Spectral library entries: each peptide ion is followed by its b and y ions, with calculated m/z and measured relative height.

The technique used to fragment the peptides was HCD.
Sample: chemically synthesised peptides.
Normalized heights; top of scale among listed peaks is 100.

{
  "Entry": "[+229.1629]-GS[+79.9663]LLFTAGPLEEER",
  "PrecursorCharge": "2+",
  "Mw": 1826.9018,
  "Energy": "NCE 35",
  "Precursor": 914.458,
  "mass": [1374.73, 1261.64, 1148.56, 1056.53, 1001.49, 999.51, 900.44, 829.41, 827.43, 772.38, 680.36, 567.27, 562.25, 454.19, 433.20, 304.16, 287.19, 175.12],
  "ab": [24, 29, 56, 9, 47, 7, 34, 40, 22, 20, 29, 9, 9, 25, 31, 76, 47, 100],
  "ann": ["y12", "y11", "y10", "b8", "y9", "b7", "y8", "y7", "b5", "y6", "b4", "b3", "y4", "b2", "y3", "y2", "b1", "y1"]
}

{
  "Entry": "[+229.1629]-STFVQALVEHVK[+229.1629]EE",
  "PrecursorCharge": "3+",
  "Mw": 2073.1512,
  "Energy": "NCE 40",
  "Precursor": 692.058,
  "mass": [1282.72, 1211.68, 1204.68, 1098.60, 1075.63, 999.53, 976.57, 870.49, 863.48, 792.45, 733.43, 671.37, 664.39, 634.36, 565.32, 435.75, 418.25, 317.20, 148.06],
  "ab": [3, 3, 11, 12, 11, 25, 30, 36, 82, 63, 56, 10, 83, 89, 100, 23, 20, 5, 2],
  "ann": ["y9", "y8", "b9", "y7", "b8", "y6", "b7", "y5", "b6", "b5", "y4", "b10^2", "b4", "y3", "b3", "y5^2", "b2", "b1", "y1"]
}

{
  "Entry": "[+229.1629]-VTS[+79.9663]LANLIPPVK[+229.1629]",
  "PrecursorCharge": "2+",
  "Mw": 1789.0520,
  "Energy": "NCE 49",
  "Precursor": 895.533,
  "mass": [895.45, 782.53, 669.45, 572.40, 475.34, 430.29, 376.28, 329.24],
  "ab": [5, 2, 88, 86, 18, 29, 100, 86],
  "ann": ["b6", "y5", "y4", "y3", "y2", "b2", "y1", "b1"]
}

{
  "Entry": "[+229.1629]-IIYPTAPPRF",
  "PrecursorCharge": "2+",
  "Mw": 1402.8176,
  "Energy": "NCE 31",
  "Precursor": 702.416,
  "mass": [1061.58, 948.49, 888.54, 817.50, 785.43, 688.38, 619.88, 619.40, 587.33, 516.29, 456.34, 343.25, 166.09],
  "ab": [100, 75, 49, 19, 84, 4, 28, 65, 9, 17, 65, 76, 6],
  "ann": ["y9", "y8", "b6", "b5", "y7", "y6", "b9^2", "b3", "y5", "y4", "b2", "b1", "y1"]
}

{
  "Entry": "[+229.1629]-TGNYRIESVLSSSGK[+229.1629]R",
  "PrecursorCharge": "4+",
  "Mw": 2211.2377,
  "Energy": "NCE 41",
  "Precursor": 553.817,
  "mass": [850.49, 725.40, 696.41, 681.88, 680.05, 665.35, 639.86, 628.02, 625.34, 575.81, 575.34, 570.99, 532.29, 531.83, 502.28, 482.29, 425.75, 411.23, 388.24, 382.23, 338.72, 331.22, 295.20, 175.12],
  "ab": [18, 12, 88, 45, 67, 39, 85, 15, 85, 82, 88, 9, 55, 24, 100, 36, 24, 42, 24, 9, 12, 15, 6, 76],
  "ann": ["y6", "b11^2", "y11^2", "b10^2", "b15^3", "b4", "y10^2", "y15^3", "b9^2", "b8^2", "y9^2", "y13^3", "b7^2", "y8^2", "b3", "y7^2", "y6^2", "b5^2", "b2", "y5^2", "y4^2", "b1", "y3^2", "y1"]
}

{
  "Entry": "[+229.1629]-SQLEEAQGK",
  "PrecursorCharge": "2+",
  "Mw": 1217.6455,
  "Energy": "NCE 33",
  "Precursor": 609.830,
  "mass": [1072.55, 1015.53, 887.47, 816.43, 687.39, 558.34, 532.27, 445.26, 403.23, 332.19, 204.13, 147.11],
  "ab": [20, 60, 70, 90, 50, 40, 10, 20, 20, 20, 100, 30],
  "ann": ["b8", "b7", "b6", "b5", "b4", "b3", "y5", "b2", "y4", "y3", "y2", "y1"]
}

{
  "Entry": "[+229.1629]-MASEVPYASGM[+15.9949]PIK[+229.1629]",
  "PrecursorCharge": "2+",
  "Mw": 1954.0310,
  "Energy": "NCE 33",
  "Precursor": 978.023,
  "mass": [1369.63, 1307.72, 1222.60, 1208.65, 1165.58, 1111.60, 1078.54, 1007.51, 948.54, 877.50, 844.44, 790.47, 747.39, 733.45, 648.32, 604.83, 586.41, 519.28, 489.36, 432.25, 376.28, 361.21],
  "ab": [2, 2, 4, 15, 3, 1, 6, 7, 3, 6, 3, 4, 100, 2, 92, 4, 57, 13, 1, 21, 43, 23],
  "ann": ["b11", "y10", "b10", "y9", "b9", "y8", "b8", "b7", "y7", "y6", "b6", "y5", "b5", "y4", "b4", "y9^2", "y3", "b3", "y2", "b2", "y1", "b1"]
}

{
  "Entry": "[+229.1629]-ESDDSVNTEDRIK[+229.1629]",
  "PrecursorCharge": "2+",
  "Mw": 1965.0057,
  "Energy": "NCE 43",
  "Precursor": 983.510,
  "mass": [1405.75, 1321.56, 1290.72, 1206.53, 1203.69, 1104.62, 1077.49, 990.58, 976.44, 889.53, 862.40, 804.41, 763.33, 760.49, 739.33, 703.38, 676.30, 645.86, 645.46, 561.27, 489.36, 446.24, 376.28, 359.21],
  "ab": [9, 6, 20, 2, 2, 5, 3, 6, 13, 5, 15, 3, 32, 27, 6, 7, 85, 10, 100, 56, 29, 15, 60, 55],
  "ann": ["y10", "b10", "y9", "b9", "y8", "y7", "b8", "y6", "b7", "y5", "b6", "y12^2", "b5", "y4", "b11^2", "y10^2", "b4", "y9^2", "y3", "b3", "y2", "b2", "y1", "b1"]
}

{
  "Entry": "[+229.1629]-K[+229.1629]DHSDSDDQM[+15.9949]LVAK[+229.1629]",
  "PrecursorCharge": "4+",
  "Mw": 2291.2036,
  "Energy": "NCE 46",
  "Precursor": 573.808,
  "mass": [743.86, 702.46, 679.83, 659.47, 622.32, 564.81, 546.38, 521.29, 463.78, 453.56, 447.31, 420.26, 415.22, 376.87, 376.28, 351.73, 347.86, 294.22],
  "ab": [24, 17, 81, 9, 27, 7, 36, 48, 9, 18, 100, 21, 14, 5, 42, 55, 18, 2],
  "ann": ["b9^2", "b2", "b8^2", "y4", "b7^2", "b6^2", "y3", "b5^2", "b4^2", "b8^3", "y2", "b3^2", "b7^3", "b6^3", "y1", "b2^2", "b5^3", "b1^2"]
}

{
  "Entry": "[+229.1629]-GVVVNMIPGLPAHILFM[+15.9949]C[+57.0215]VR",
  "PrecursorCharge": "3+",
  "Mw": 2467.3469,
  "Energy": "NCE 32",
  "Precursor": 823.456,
  "mass": [1526.80, 1429.74, 1377.81, 1259.64, 1209.72, 1162.59, 1096.64, 1091.55, 954.49, 944.56, 942.56, 871.02, 841.41, 829.48, 763.90, 757.94, 728.32, 698.44, 686.87, 630.32, 584.40, 581.80, 581.25, 546.28, 485.33, 386.26, 274.19, 175.12],
  "ab": [13, 2, 2, 24, 9, 3, 9, 6, 12, 3, 68, 3, 18, 100, 48, 12, 6, 90, 3, 43, 20, 2, 3, 14, 20, 5, 2, 7],
  "ann": ["y13", "y12", "b12", "y10", "b10", "y9", "b9", "y8", "y7", "b16^2", "b7", "b15^2", "y6", "b6", "y13^2", "b13^2", "y5", "b5", "y11^2", "y10^2", "b4", "y9^2", "y4", "y8^2", "b3", "b2", "y2", "y1"]
}

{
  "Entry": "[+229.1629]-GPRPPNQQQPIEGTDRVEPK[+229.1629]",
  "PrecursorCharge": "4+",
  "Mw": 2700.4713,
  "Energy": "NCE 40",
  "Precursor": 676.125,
  "mass": [1469.82, 1259.68, 1232.67, 1130.64, 1104.61, 1081.57, 1050.56, 984.52, 976.55, 922.98, 865.46, 863.47, 857.54, 814.94, 805.77, 799.44, 786.43, 743.72, 735.41, 721.91, 721.38, 701.44, 686.89, 667.69, 665.36, 630.34, 616.84, 602.37, 565.82, 552.81, 540.35, 490.61, 488.78, 486.79, 473.33, 429.27, 424.75, 376.28, 319.20, 287.19, 270.68, 237.17],
  "ab": [6, 4, 12, 5, 12, 6, 3, 3, 12, 13, 3, 6, 2, 5, 4, 8, 22, 11, 62, 16, 8, 17, 10, 7, 23, 17, 71, 14, 41, 36, 9, 2, 15, 3, 100, 42, 8, 22, 4, 13, 7, 7],
  "ann": ["y11", "y9", "b9", "y8", "b8", "y17^2", "b17^2", "y15^2", "b7", "b15^2", "b14^2", "y13^2", "y5", "b13^2", "y19^3", "y12^2", "b12^2", "b18^3", "y11^2", "b11^2", "y17^3", "y4", "y10^2", "b16^3", "b10^2", "y9^2", "b9^2", "y3", "y8^2", "b8^2", "b3", "y11^3", "b7^2", "y6^2", "y2", "y5^2", "b6^2", "y1", "b4^2", "b1", "b3^2", "y2^2"]
}

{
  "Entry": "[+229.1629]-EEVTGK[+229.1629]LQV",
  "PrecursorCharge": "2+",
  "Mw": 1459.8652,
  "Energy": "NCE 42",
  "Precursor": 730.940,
  "mass": [1102.65, 973.62, 874.56, 773.51, 745.39, 716.49, 688.37, 672.40, 608.37, 587.32, 551.84, 488.26, 359.21, 246.14, 118.09],
  "ab": [8, 7, 19, 17, 14, 9, 25, 15, 15, 38, 40, 100, 59, 2, 1],
  "ann": ["b6", "y7", "y6", "y5", "b5", "y4", "b4", "b8^2", "b7^2", "b3", "y8^2", "b2", "b1", "y2", "y1"]
}

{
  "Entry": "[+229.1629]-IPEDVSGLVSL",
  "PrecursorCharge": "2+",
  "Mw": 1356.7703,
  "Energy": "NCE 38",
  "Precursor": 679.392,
  "mass": [1139.65, 1040.58, 927.50, 870.48, 783.45, 684.38, 569.35, 440.31, 343.25, 318.20, 219.13, 132.10],
  "ab": [2, 30, 100, 9, 12, 64, 9, 1, 36, 2, 28, 10],
  "ann": ["b9", "b8", "b7", "b6", "b5", "b4", "b3", "b2", "b1", "y3", "y2", "y1"]
}